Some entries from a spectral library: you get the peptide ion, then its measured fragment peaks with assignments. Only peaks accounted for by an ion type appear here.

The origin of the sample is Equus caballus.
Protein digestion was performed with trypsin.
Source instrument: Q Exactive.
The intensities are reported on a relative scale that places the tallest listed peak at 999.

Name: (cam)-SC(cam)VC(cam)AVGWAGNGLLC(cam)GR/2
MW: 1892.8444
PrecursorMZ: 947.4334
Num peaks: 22
133.043 117 imm C(cam)
175.119 194 y1
232.075 96 int C(cam)A
232.141 171 y2
260.107 114 int C(cam)V
277.097 148 a2
285.156 183 int NGL
305.091 638 b2
331.144 178 int VC(cam)A
392.172 191 y3
404.160 409 b3
505.256 102 y4
564.192 201 b4
635.228 185 b5
675.360 114 y6
846.425 270 y8
917.462 371 y9
1103.537 171 y10
1160.563 999 y11
1259.630 240 y12
1330.666 190 y13
1490.693 298 y14
Probability: 0.85

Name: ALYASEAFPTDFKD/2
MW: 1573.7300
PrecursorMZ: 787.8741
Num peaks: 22
136.076 999 imm Y
157.134 336 a2
185.128 257 b2
199.108 30 int PT
207.113 120 int YA-CO
217.082 114 int SE
235.108 105 int YA
262.140 136 y2
270.108 89 int ASE-H2O
276.171 98 int FK
288.119 118 int ASE
296.124 55 int PTD-H2O
314.135 226 int PTD
330.181 76 b3-H2O
348.192 197 b3
409.207 88 y3
461.203 191 int FPTD
524.236 58 y4
589.298 101 int PTDFK
722.335 296 y6
869.401 67 y7
1156.509 55 y10
Probability: 0.99

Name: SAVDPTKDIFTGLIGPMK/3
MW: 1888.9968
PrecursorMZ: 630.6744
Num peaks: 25
130.087 157 y1-NH3
131.082 906 a2
143.118 138 int AV-CO
147.113 268 y1
155.082 242 int GP
159.077 663 b2
171.113 165 int AV
199.108 117 int PT
201.106 80 int PM-CO
215.103 176 int VD
229.101 93 int PM
230.150 111 a3
278.153 117 y2
327.202 136 int PTK
375.206 339 y3
432.228 999 y4
442.231 256 int DPTK
545.312 316 y5
555.314 103 int PTKDI
658.396 105 y6
715.418 308 y7
814.395 282 b8
816.465 286 y8
927.478 140 b9
963.531 154 y9
Probability: 0.99